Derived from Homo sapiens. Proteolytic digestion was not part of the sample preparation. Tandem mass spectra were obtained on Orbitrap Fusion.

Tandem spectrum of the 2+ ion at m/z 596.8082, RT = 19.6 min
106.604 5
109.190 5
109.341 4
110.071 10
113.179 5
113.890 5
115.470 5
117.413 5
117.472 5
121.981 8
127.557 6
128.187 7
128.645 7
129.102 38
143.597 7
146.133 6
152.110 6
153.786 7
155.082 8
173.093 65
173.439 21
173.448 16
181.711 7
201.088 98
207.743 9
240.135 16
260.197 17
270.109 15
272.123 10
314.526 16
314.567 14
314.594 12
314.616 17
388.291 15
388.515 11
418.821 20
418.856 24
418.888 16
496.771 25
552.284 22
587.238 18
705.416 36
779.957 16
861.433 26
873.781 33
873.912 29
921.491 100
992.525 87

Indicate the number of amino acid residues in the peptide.
Number of residues: 11.

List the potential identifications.
AEASESTEKKL (prob. 99%)

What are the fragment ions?
a2 173.09; b2 201.09; y2 260.20; b3 272.12; y3 388.29; y9 2+ 496.77; y10-H2O 2+ 552.28; y6 705.42; y8 921.49; y9 992.53

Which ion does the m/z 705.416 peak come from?
m/z 705.416 corresponds to y6, i.e. the last 6 residues (STEKKL), charge 1+.